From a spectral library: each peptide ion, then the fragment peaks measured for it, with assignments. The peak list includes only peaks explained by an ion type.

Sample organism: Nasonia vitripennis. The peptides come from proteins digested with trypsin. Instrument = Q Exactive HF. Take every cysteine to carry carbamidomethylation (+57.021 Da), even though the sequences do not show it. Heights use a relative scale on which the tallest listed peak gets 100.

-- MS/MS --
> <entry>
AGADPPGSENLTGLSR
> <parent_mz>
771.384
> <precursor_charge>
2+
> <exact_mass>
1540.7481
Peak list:
peak_mz = 614.3184, ab = 100, annotation = y12^2+
peak_mz = 1130.5768, ab = 26, annotation = y11
peak_mz = 1227.6265, ab = 17, annotation = y12
peak_mz = 565.7921, ab = 11, annotation = y11^2+
peak_mz = 315.1290, ab = 8, annotation = b4
peak_mz = 1033.5229, ab = 6, annotation = y10
peak_mz = 200.1027, ab = 5, annotation = b3
peak_mz = 412.1813, ab = 5, annotation = b5
peak_mz = 605.3143, ab = 4, annotation = y12-H2O^2+
peak_mz = 533.3036, ab = 3, annotation = y5
peak_mz = 244.0919, ab = 3, annotation = internal EN
peak_mz = 129.0657, ab = 3, annotation = b2
peak_mz = 976.5045, ab = 3, annotation = y9
peak_mz = 760.4318, ab = 3, annotation = y7
peak_mz = 432.2560, ab = 3, annotation = y4
peak_mz = 889.4706, ab = 3, annotation = y8
peak_mz = 155.0810, ab = 2, annotation = internal PG
peak_mz = 185.0912, ab = 2, annotation = internal DP-CO
peak_mz = 262.1499, ab = 2, annotation = y2
peak_mz = 605.8065, ab = 2, annotation = y12-NH3^2+
peak_mz = 213.0866, ab = 2, annotation = internal DP
peak_mz = 653.2859, ab = 1, annotation = b8
peak_mz = 1209.6122, ab = 1, annotation = y12-H2O
peak_mz = 297.1185, ab = 1, annotation = b4-H2O
Assignment confidence: 0.99

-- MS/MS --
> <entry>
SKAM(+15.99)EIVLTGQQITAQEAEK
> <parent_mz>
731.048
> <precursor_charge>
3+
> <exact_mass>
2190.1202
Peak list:
peak_mz = 776.3801, ab = 100, annotation = y7
peak_mz = 889.4656, ab = 64, annotation = y8
peak_mz = 775.4010, ab = 34, annotation = b7
peak_mz = 888.4844, ab = 32, annotation = b8
peak_mz = 675.3304, ab = 30, annotation = y6
peak_mz = 1017.5204, ab = 26, annotation = y9
peak_mz = 1202.5867, ab = 17, annotation = y11
peak_mz = 989.5302, ab = 13, annotation = b9
peak_mz = 604.2923, ab = 13, annotation = y5
peak_mz = 1000.4944, ab = 13, annotation = y9-NH3
peak_mz = 476.2356, ab = 12, annotation = y4
peak_mz = 242.1496, ab = 11, annotation = internal QI
peak_mz = 215.1389, ab = 10, annotation = internal LT
peak_mz = 651.8391, ab = 10, annotation = b12^2+
peak_mz = 287.1340, ab = 10, annotation = internal TGQ
peak_mz = 347.1924, ab = 10, annotation = y3
peak_mz = 1302.6593, ab = 10, annotation = b12
peak_mz = 1174.6049, ab = 9, annotation = b11
peak_mz = 197.1281, ab = 9, annotation = internal LT-H2O
peak_mz = 186.0871, ab = 8, annotation = internal GQ
peak_mz = 699.3715, ab = 8, annotation = b13-H2O^2+
peak_mz = 214.1544, ab = 8, annotation = internal QI-CO
peak_mz = 500.2602, ab = 8, annotation = y9-H2O^2+
Assignment confidence: 0.99

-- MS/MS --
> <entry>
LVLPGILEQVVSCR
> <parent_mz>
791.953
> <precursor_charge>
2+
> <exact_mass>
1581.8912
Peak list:
peak_mz = 1257.6597, ab = 100, annotation = y11
peak_mz = 629.3329, ab = 99, annotation = y11^2+
peak_mz = 213.1592, ab = 86, annotation = b2
peak_mz = 990.5003, ab = 54, annotation = y8
peak_mz = 185.1644, ab = 50, annotation = a2
peak_mz = 877.4177, ab = 41, annotation = y7
peak_mz = 268.1648, ab = 38, annotation = internal LPG
peak_mz = 748.3750, ab = 29, annotation = y6
peak_mz = 685.8755, ab = 26, annotation = y12^2+
peak_mz = 155.0811, ab = 25, annotation = internal PG
peak_mz = 422.1812, ab = 25, annotation = y3
peak_mz = 1160.6067, ab = 20, annotation = y10
peak_mz = 620.3184, ab = 20, annotation = y5
peak_mz = 521.2485, ab = 19, annotation = y4
peak_mz = 381.2485, ab = 16, annotation = internal LPGI
peak_mz = 187.1067, ab = 9, annotation = internal VS
peak_mz = 1103.5858, ab = 9, annotation = y9
peak_mz = 175.1186, ab = 8, annotation = y1
peak_mz = 1370.7521, ab = 8, annotation = y12
peak_mz = 510.2917, ab = 8, annotation = internal PGILE
peak_mz = 326.2430, ab = 8, annotation = b3
peak_mz = 638.3497, ab = 6, annotation = internal PGILEQ
peak_mz = 183.1488, ab = 6, annotation = internal LP-CO
peak_mz = 480.3149, ab = 6, annotation = b5
peak_mz = 211.1440, ab = 5, annotation = internal LP
peak_mz = 593.4008, ab = 4, annotation = b6
peak_mz = 335.1483, ab = 4, annotation = y2
peak_mz = 199.1800, ab = 3, annotation = internal IL-CO
peak_mz = 227.1754, ab = 3, annotation = internal IL
peak_mz = 169.0969, ab = 3, annotation = internal VS-H2O
peak_mz = 731.3513, ab = 3, annotation = y6-NH3
peak_mz = 1240.6278, ab = 3, annotation = y11-NH3
Assignment confidence: 0.99